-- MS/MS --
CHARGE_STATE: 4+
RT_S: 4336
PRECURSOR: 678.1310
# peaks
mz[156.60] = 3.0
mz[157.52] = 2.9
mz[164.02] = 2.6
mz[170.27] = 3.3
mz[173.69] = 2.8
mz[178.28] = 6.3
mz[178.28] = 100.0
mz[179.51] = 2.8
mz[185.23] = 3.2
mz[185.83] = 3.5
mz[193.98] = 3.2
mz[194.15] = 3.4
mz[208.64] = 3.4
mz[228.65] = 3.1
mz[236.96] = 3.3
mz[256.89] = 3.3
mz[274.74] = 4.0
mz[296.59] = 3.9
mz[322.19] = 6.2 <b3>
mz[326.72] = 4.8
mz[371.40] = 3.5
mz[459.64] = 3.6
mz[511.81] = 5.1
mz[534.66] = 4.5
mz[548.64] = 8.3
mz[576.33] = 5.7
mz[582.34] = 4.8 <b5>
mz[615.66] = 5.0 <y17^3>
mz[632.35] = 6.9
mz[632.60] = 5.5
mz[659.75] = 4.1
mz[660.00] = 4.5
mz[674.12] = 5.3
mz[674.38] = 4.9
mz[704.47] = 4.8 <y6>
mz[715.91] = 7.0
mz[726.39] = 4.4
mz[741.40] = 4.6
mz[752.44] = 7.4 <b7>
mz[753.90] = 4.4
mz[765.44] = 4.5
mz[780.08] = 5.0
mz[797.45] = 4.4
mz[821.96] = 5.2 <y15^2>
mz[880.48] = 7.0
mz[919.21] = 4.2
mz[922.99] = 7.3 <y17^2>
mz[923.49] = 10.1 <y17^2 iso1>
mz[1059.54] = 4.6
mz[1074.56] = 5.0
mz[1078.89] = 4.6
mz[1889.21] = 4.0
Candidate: ALHLFGLLSDGGVHSHINHLFALLK - 90%
Explained intensity: 15%; Protein: 2,3-bisphosphoglycerate-independent phosphoglycerate mutase (gpmI, P39773)

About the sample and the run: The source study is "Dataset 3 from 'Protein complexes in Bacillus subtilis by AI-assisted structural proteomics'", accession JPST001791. Organism: Bacillus subtilis subsp. subtilis str. 168. Sample details: strain: 168; material: cells, soluble proteome; treatment: in-cell crosslinking with DSSO; extract: crosslinked peptides enriched by cation exchange and size exclusion chromatography. Protein digestion was performed with trypsin. Instrument of acquisition: Orbitrap Fusion Lumos.